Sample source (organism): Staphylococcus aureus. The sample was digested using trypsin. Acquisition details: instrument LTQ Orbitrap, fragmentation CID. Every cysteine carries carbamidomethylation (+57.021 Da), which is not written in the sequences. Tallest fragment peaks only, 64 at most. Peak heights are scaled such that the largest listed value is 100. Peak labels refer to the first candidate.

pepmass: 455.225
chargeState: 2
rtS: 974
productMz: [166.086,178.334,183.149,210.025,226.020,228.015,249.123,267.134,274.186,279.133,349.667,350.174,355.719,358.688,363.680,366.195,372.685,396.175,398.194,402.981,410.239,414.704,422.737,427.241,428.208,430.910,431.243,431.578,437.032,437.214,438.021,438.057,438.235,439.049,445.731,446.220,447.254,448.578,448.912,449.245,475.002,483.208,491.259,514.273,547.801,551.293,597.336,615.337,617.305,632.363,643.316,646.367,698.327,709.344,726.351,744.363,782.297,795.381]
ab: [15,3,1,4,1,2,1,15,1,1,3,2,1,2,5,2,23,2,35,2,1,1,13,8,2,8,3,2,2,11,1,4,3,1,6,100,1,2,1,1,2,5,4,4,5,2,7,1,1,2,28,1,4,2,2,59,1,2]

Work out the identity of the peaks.
y1 +F 166.086, y2 +T 267.134, y3 +E 396.175, y4 +S 483.208, b5 427.241, b6 +S 514.273, b7 +E 643.316, b8 +T 744.363, b8++ 372.685, y2-H2O 249.123, b8-H2O 726.351, b8-H2O++ 363.680, precursor-H2O++ 446.220

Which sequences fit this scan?
RGGGVSETF
Conf.: good, 95%
Other contenders: none found

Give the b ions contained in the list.
b5, b6, b7 and b8.

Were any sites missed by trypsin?
Yes: after R1 (1 in all).

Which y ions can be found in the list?
y1, y2, y3 and y4.